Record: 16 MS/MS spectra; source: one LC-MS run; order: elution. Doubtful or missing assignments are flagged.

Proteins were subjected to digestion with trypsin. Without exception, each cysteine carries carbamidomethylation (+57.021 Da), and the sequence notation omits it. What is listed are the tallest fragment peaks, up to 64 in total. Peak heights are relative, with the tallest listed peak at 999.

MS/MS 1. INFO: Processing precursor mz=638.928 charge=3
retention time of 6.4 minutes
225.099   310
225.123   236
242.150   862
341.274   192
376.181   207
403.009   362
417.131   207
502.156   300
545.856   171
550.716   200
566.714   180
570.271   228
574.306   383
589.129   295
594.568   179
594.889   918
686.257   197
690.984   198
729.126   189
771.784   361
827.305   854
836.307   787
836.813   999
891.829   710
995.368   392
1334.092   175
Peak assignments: 836.813 y16 2+ 13C, 242.150 b2, 827.305 y16-H2O 2+, 836.307 y16 2+, 891.829 y17-NH3 2+, 995.368 y10, 771.784 y15 2+, 225.123 b2-NH3, 376.181 y4, 566.714 y11 2+
Rank 1: LQEGDTHHGGCGQCGGDK as its M+2 isotope 0.90
Bond coverage: 5 of 17
Precursor neutral mass: 1913.762 Da (M+2 peak)

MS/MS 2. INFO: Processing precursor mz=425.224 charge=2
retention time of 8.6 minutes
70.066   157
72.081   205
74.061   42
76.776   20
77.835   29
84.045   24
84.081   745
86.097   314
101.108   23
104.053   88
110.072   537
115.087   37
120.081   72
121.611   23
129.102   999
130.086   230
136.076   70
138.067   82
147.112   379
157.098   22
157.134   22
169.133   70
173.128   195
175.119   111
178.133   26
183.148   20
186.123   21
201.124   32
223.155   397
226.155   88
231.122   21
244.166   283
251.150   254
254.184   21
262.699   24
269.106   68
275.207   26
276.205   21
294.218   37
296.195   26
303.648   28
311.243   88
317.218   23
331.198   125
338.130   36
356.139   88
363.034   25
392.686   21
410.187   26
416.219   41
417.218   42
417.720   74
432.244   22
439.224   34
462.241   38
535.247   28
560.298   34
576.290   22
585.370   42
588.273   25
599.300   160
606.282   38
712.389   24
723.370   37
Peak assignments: 129.102 y1-H2O, 84.081 immonium K-NH3, 110.072 immonium H, 223.155 a2, 147.112 y1, 86.097 immonium L/I, 244.166 y2, 251.150 b2, 130.086 y1-NH3, 599.300 y5, 70.066 immonium P, 331.198 y3, 356.139 int(HMS), 104.053 immonium M, 226.155 y2-H2O, 269.106 int(HM), 416.219 prec-H2O 2+, 462.241 y4, 606.282 b5, 338.130 int(HMS-H2O), 303.648 b5 2+, 588.273 b5-H2O, 712.389 y6, 101.108 immonium K
Rank 1: HIHMSPK 0.55; or HIHM(ox)APK 0.35
Precursor neutral mass: 848.433 Da

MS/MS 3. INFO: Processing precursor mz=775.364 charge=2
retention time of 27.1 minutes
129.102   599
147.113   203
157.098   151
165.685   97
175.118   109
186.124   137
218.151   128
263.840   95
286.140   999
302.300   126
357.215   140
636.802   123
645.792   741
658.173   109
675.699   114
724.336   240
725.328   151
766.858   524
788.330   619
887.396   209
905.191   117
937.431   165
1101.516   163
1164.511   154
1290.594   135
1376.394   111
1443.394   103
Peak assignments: 286.140 b3, 788.330 y7, 129.102 a2, 724.336 y7-CH4SO, 887.396 y8, 147.113 y1, 1164.511 y10, 725.328 y13 2+, 157.098 b2
Rank 1: VGEVYNVGGHNEM(ox)K as its M+1 isotope 0.95
Bond coverage: 7 of 13
Precursor neutral mass: 1548.713 Da (M+1 peak)

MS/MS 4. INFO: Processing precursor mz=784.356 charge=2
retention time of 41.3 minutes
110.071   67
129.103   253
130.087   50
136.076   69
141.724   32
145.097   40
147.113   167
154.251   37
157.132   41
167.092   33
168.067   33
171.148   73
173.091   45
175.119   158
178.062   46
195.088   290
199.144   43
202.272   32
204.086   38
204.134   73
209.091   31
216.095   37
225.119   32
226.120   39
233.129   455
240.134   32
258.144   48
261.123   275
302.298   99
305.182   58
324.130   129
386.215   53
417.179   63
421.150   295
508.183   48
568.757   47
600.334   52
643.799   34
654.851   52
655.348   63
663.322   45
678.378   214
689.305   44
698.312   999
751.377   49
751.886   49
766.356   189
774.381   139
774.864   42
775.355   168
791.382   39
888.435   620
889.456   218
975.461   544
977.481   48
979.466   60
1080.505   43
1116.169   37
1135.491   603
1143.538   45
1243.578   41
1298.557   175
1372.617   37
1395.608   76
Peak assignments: 195.088 b2, 129.103 y1-H2O, 678.378 y6, 775.355 prec-NH3 2+, 147.113 y1, 324.130 b3, 204.134 y2, 136.076 immonium Y, 110.071 immonium H, 979.466 y9, 305.182 y3, 130.087 y1-NH3, 1243.578 y11, 1372.617 y12, 167.092 a2
Rank 1: GHETYGEDPYLTGK as its M+1 isotope 0.98
Bond coverage: 7 of 13
Precursor neutral mass: 1566.697 Da (M+1 peak)

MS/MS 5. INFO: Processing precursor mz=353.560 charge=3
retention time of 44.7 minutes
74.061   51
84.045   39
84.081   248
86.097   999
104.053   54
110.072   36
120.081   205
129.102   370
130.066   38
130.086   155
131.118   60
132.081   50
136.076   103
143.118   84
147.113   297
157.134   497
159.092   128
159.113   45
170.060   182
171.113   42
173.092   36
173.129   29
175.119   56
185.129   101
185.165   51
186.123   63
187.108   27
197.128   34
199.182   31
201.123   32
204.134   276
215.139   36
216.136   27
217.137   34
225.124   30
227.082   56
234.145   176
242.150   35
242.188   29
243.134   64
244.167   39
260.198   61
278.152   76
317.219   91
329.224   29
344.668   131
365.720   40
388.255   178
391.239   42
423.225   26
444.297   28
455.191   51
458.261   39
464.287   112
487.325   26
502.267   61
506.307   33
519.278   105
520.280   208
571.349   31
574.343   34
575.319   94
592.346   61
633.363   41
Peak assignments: 86.097 immonium L/I, 129.102 y1-H2O, 147.113 y1, 204.134 y2, 84.081 immonium K-NH3, 130.086 y1-NH3, 317.219 y3, 186.123 y2-H2O, 74.061 y1 2+, 159.113 y3 2+, 365.720 y7 2+, 244.167 y5 2+, 215.139 b2, 197.128 b2-H2O, 571.349 b5, 187.108 y2-NH3, 487.325 y5
Rank 1: TLIKDIGIGK as its M+1 isotope 0.99
Bond coverage: 6 of 9
Precursor neutral mass: 1057.658 Da (M+1 peak)

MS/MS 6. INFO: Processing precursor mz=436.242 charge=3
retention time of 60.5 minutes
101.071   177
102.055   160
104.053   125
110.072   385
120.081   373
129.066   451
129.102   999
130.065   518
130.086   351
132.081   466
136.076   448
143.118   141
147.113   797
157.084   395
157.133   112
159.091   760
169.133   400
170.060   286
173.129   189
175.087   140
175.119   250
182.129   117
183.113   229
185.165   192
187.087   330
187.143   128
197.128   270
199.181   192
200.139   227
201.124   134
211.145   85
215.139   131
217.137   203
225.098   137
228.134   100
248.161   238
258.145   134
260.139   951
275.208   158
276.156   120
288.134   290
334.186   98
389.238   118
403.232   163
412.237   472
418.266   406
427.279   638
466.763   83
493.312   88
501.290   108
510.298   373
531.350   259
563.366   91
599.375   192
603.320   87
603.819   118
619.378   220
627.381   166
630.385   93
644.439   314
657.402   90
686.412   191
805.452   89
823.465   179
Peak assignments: none
Rank 1: unidentified
Precursor neutral mass: 1305.704 Da

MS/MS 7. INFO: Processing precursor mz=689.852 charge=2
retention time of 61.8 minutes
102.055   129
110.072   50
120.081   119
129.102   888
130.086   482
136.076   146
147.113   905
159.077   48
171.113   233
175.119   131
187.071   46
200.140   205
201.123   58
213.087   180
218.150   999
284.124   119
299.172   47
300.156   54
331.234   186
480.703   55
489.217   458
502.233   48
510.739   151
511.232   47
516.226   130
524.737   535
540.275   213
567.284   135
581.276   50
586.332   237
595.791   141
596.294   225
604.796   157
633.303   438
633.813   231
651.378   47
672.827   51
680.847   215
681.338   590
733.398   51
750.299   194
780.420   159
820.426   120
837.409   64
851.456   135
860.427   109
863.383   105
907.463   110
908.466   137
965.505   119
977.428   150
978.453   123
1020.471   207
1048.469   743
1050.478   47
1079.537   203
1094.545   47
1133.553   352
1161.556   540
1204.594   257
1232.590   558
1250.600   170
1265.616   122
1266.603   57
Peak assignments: 218.150 y2, 147.113 y1, 129.102 y1-H2O, 1048.469 b10, 681.338 prec-NH3 2+, 1232.590 b12, 1161.556 b11, 130.086 y1-NH3, 633.303 y12 2+, 1133.553 a11, 1204.594 a12, 171.113 b2, 596.294 y11-NH3 2+, 680.847 prec-H2O 2+, 540.275 y10 2+, 1020.471 a10, 200.140 y2-H2O, 1079.537 y10, 750.299 b7, 331.234 y3, 780.420 y7, 604.796 y11 2+, 977.428 b9, 595.791 y11-H2O 2+, 851.456 y8, 102.055 immonium E, 1265.616 y12, 965.505 y9, 863.383 b8, 201.123 y2-NH3, 300.156 b3, 581.276 b6-H2O, 159.077 int(GE-CO), 299.172 int(LNA), 187.071 int(GE)
Rank 1: LGENNAELNALAK + a sodium ion in place of a proton (+21.982 Da) (site open) 0.90
Precursor neutral mass: 1377.689 Da

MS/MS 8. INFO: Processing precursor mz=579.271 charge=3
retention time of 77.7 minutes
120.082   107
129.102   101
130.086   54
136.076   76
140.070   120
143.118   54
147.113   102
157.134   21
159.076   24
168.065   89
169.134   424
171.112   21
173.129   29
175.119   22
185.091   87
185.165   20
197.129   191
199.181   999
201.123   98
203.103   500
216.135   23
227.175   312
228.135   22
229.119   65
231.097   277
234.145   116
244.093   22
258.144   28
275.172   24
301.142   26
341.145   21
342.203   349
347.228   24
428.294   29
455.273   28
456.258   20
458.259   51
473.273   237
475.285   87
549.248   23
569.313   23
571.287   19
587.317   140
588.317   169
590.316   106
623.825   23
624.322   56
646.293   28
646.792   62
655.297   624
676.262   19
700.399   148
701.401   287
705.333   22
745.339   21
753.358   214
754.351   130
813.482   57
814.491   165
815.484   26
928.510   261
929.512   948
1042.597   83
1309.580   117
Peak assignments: 655.297 y11 2+, 203.103 a2, 231.097 b2, 753.358 y13 2+, 1309.580 y11, 234.145 y2, 590.316 y5, 147.113 y1, 129.102 y1-H2O, 475.285 y4, 646.792 y11-NH3 2+, 130.086 y1-NH3, 458.259 y4-NH3, 646.293 y11-H2O 2+, 347.228 y3, 216.135 y2-H2O, 341.145 int(PDQ)
Rank 1: TEPVPDQDELDQLSK with a sodium ion in place of a proton (+21.982 Da); the site is not settled 0.90
Precursor neutral mass: 1734.791 Da

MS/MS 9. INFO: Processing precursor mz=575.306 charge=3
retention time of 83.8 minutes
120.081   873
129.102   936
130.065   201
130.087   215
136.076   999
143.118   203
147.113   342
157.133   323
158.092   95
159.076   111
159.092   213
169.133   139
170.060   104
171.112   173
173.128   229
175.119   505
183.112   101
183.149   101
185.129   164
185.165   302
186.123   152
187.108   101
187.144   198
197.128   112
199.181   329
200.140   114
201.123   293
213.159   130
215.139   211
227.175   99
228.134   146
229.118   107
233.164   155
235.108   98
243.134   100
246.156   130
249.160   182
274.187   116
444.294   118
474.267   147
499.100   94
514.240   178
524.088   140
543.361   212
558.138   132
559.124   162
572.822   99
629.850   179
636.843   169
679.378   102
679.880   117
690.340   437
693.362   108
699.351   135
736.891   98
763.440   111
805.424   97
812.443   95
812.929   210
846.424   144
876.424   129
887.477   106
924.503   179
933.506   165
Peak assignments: 120.081 immonium F, 175.119 y1, 690.340 y6, 186.123 b2, 474.267 y4, 846.424 y8, 246.156 y2, 805.424 b7, 158.092 y1-NH3
Rank 1: GKVMFEIAGVSEEVAR as its M+2 isotope 0.85
Bond coverage: 7 of 15
Precursor neutral mass: 1722.896 Da (M+2 peak)

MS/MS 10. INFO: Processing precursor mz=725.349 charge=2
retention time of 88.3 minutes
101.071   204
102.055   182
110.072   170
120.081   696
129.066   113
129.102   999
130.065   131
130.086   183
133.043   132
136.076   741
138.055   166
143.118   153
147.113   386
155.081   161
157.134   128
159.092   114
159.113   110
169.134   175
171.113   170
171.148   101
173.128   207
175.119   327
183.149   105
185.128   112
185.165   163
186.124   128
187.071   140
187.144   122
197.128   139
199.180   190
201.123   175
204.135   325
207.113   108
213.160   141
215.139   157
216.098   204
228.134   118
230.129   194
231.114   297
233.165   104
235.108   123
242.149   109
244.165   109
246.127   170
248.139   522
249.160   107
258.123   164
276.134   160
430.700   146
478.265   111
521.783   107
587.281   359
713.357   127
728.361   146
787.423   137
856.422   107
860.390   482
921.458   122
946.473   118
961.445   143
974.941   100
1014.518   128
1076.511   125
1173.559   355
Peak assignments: 129.102 y1-H2O, 136.076 immonium Y, 120.081 immonium F, 248.139 a2, 147.113 y1, 587.281 y10 2+, 1173.559 y10, 204.135 y2, 101.071 a1, 130.086 y1-NH3, 258.123 b2-H2O, 276.134 b2, 728.361 y6, 186.124 y2-H2O, 1076.511 y9, 856.422 y7
Rank 1: QFPGYQYDFVGK as its M+1 isotope 0.99
Bond coverage: 6 of 11
Precursor neutral mass: 1448.683 Da (M+1 peak)

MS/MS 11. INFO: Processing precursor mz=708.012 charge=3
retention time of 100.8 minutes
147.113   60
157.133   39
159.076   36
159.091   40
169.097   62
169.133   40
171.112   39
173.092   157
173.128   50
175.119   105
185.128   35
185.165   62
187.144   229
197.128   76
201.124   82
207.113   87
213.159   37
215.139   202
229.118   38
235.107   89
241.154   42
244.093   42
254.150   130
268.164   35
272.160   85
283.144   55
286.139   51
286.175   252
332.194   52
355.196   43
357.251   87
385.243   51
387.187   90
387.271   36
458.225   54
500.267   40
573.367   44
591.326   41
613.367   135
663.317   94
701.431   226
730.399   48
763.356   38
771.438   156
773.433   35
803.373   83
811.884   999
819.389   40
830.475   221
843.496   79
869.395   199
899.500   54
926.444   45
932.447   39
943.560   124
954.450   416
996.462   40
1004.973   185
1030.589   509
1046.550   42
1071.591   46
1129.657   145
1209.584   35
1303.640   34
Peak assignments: 811.884 y14 2+, 954.450 y17 2+, 187.144 a2, 215.139 b2, 869.395 y15 2+, 1004.973 y18 2+, 771.438 y7, 613.367 y5, 254.150 b3-H2O, 175.119 y1, 387.187 int(TGLD), 357.251 a4, 272.160 b3, 803.373 y14-NH3 2+, 201.124 int(LD-CO), 197.128 b2-H2O, 169.097 int(PA), 185.165 int(LV-CO), 899.500 y8, 286.139 int(GLD), 385.243 b4, 1046.550 y9, 819.389 b8, 500.267 b5, 996.462 y18-NH3 2+, 171.112 int(GL), 229.118 int(LD), 763.356 y13 2+, 213.159 int(LV), 387.271 y3, 159.076 int(TG), 1303.640 y11
Rank 1: ITGLDPAEPCFQGTPELVR, carrying a sodium ion in place of a proton (+21.982 Da) at an undetermined site 0.90
Precursor neutral mass: 2121.014 Da

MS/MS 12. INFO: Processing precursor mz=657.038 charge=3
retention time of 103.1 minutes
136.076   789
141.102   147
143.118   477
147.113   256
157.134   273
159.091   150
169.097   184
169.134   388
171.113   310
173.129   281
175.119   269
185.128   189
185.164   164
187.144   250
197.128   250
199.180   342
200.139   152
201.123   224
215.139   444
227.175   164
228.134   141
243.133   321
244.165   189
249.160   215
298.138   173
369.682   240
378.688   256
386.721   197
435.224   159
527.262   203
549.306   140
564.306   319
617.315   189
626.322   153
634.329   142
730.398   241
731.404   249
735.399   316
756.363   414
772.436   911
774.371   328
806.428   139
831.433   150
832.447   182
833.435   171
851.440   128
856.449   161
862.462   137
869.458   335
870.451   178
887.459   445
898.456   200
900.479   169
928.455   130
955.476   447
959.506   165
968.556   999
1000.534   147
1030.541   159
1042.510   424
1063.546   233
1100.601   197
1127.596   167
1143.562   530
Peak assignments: 968.556 y8, 772.436 y6, 887.459 b8, 756.363 b7-H2O, 869.458 b8-H2O, 774.371 b7, 243.133 b4 2+, 147.113 y1, 378.688 b7-H2O 2+, 731.404 b13-H2O 2+, 527.262 int(PWDK), 386.721 y6 2+, 435.224 b8-H2O 2+, 159.091 immonium W, 1000.534 b9, 549.306 b10 2+
Rank 1: HFSISTTLIPVPWDKVK as its M+1 isotope 0.75
Precursor neutral mass: 1968.092 Da (M+1 peak)

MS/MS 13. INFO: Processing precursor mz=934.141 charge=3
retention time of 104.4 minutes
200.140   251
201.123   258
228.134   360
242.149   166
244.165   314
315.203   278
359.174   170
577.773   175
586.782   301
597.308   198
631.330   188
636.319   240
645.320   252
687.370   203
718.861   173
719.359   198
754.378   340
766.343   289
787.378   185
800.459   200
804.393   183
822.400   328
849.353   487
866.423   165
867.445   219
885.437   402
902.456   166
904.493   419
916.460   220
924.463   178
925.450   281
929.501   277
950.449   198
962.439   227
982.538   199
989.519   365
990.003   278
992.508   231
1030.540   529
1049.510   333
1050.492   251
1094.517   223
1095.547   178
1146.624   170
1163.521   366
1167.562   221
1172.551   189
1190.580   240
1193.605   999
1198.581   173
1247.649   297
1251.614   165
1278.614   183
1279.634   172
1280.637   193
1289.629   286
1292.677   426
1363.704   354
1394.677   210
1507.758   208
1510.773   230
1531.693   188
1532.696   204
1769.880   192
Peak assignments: 1193.605 y10, 1030.540 y9, 1292.677 y11, 885.437 b17 2+, 989.519 y18 2+, 228.134 int(GLG), 1363.704 y12, 754.378 b15 2+, 822.400 b8, 244.165 y2, 586.782 b12-H2O 2+, 1289.629 b13, 315.203 y3, 929.501 y8, 645.320 b13 2+, 636.319 b13-H2O 2+, 1190.580 b12, 1510.773 y13, 1507.758 b15, 687.370 y6, 800.459 y7, 597.308 y10 2+, 719.359 b14 2+ 13C, 1769.880 b17, 1172.551 b12-H2O, 804.393 b8-H2O, 1278.614 b24 2+, 718.861 b14 2+
Rank 1: YGLGSKDTPPSSVFAVYTELEKDAPK as its M+1 isotope 0.90
Bond coverage: 12 of 25
Precursor neutral mass: 2799.401 Da (M+1 peak)

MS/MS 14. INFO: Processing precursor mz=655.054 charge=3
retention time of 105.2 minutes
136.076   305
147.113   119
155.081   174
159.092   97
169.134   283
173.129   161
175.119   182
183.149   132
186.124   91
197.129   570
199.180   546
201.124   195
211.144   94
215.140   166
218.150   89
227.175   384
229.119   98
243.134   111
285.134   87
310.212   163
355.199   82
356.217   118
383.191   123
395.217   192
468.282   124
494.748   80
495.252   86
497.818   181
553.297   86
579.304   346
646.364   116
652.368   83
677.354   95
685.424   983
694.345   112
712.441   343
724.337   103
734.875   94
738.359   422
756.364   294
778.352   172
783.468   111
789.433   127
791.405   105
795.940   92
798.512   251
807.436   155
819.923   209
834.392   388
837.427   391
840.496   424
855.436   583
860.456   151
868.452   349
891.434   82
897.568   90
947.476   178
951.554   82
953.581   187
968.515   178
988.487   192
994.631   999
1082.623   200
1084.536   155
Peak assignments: 994.631 y10, 685.424 y7, 855.436 b8, 738.359 b7-H2O, 837.427 b8-H2O, 756.364 b7, 798.512 y8, 201.124 y2-NH3, 497.818 y10 2+, 968.515 b9, 310.212 int(VIP), 468.282 int(PSVAL), 147.113 y1, 897.568 y9, 218.150 y2, 285.134 b2, 355.199 int(PSVA)
Rank 1: FHEAGITVIPVIPSVALAK as its M+1 isotope 0.99
Bond coverage: 9 of 18
Precursor neutral mass: 1962.140 Da (M+1 peak)

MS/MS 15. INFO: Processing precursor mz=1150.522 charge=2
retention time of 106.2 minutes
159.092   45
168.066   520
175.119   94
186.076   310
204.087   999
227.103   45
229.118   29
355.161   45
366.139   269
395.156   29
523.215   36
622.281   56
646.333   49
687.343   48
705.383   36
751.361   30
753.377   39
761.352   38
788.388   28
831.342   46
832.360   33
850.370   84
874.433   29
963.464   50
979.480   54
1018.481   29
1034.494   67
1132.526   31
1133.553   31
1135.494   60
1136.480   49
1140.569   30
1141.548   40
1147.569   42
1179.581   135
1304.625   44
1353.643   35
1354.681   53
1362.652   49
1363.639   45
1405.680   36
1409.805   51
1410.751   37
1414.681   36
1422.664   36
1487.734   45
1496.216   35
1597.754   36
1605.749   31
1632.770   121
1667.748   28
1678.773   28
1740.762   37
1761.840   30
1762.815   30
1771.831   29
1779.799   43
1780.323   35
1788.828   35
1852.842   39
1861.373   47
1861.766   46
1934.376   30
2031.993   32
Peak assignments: 1632.770 y17, 850.370 y10, 1034.494 y12, 963.464 y11, 1147.569 y13, 832.360 y10-H2O, 1761.840 y18
Rank 1: AM(ox)TAFEPDCIIALGGGSAMDAGK as its M+1 isotope 0.80
Precursor neutral mass: 2299.029 Da (M+1 peak)

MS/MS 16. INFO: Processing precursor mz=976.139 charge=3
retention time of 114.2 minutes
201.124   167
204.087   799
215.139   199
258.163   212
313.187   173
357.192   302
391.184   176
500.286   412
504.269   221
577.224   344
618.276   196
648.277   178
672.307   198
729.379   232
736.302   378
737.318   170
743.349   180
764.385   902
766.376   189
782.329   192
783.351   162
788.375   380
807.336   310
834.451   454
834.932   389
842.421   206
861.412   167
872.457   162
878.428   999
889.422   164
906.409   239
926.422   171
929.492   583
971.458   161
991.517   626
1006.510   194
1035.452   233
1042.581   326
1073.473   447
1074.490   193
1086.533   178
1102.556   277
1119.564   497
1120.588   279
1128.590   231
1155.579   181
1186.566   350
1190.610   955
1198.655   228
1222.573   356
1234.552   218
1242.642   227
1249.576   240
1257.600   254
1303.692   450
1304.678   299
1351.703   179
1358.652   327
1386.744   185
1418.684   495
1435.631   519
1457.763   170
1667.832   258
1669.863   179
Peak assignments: 1418.684 b13, 736.302 y7, 1222.573 b11, 807.336 y8, 1249.576 y12, 906.409 y9, 1035.452 y10, 672.307 y7-CH4SO
Rank 1: IPSYNQLFSGDPVWATLEVAGM(ox)GQDGR as its M+2 isotope 0.90
Bond coverage: 7 of 26
Precursor neutral mass: 2925.395 Da (M+2 peak)